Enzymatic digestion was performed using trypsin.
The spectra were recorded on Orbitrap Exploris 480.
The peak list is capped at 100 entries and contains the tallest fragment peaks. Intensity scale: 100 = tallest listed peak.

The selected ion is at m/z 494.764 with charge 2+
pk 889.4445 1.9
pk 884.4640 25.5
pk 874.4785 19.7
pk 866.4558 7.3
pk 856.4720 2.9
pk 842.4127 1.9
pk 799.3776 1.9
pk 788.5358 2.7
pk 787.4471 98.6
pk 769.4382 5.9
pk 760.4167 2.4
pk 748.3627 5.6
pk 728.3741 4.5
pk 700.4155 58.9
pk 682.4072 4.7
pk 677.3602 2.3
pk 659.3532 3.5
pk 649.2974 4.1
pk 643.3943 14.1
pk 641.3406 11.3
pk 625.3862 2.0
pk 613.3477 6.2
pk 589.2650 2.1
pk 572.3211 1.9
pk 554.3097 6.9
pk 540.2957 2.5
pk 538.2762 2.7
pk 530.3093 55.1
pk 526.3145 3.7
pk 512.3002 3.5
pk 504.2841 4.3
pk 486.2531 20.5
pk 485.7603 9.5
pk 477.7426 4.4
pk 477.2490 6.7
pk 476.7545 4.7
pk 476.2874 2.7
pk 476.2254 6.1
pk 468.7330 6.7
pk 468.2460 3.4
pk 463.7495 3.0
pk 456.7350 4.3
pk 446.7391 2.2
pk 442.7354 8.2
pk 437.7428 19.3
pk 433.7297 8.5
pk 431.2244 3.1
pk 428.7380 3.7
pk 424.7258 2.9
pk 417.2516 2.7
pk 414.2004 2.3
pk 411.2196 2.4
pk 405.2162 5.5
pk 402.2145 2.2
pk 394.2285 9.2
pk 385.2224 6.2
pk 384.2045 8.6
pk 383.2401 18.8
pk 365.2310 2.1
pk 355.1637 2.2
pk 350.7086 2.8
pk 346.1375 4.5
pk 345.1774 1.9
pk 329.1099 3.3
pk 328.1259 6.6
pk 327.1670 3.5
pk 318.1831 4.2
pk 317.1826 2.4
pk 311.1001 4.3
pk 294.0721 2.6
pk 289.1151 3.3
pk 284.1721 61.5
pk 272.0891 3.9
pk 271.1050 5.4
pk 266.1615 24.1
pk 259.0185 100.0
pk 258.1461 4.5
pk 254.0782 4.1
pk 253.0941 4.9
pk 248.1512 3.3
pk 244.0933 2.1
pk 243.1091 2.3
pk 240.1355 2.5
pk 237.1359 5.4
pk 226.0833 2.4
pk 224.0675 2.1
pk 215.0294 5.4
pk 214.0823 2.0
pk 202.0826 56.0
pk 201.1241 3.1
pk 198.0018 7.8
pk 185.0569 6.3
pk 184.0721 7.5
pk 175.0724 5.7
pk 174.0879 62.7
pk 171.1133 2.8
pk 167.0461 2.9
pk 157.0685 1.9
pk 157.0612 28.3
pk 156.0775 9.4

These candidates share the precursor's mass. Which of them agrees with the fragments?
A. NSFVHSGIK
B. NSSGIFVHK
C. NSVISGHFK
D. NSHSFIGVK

B. b and y ions with a match: 6 for A, 14 for B, 6 for C and 6 for D.

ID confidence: secure
Fragment matches:
* 157.0612 = internal-SS-H2O
* 171.1133 = internal-GI
* 174.0879 = a2
* 175.0724 = internal-SS
* 184.0721 = b2-H2O
* 185.0569 = b2-NH3
* 202.0826 = b2
* 237.1359 = internal-VH
* 240.1355 = internal-SGI-H2O
* 258.1461 = internal-SGI
* 266.1615 = y2-H2O
* 271.1050 = b3-H2O
* 272.0891 = b3-NH3
* 284.1721 = y2
* 289.1151 = b3
* 318.1831 = internal-GIF
* 328.1259 = b4-H2O
* 329.1099 = b4-NH3
* 345.1774 = internal-SSGI
* 346.1375 = b4
* 350.7086 = y6^2+
* 365.2310 = y3-H2O
* 383.2401 = y3
* 384.2045 = internal-FVH
* 385.2224 = y7-H2O^2+
* 394.2285 = y7^2+
* 405.2162 = internal-SGIF
* 417.2516 = internal-GIFV
* 428.7380 = y8-H2O^2+
* 437.7428 = y8^2+
* 485.7603 = p-H2O^2+
* 486.2531 = p-NH3^2+
* 512.3002 = y4-H2O
* 530.3093 = y4
* 589.2650 = b6-NH3
* 643.3943 = y5
* 700.4155 = y6
* 769.4382 = y7-H2O
* 787.4471 = y7
* 842.4127 = b8
* 856.4720 = y8-H2O
* 874.4785 = y8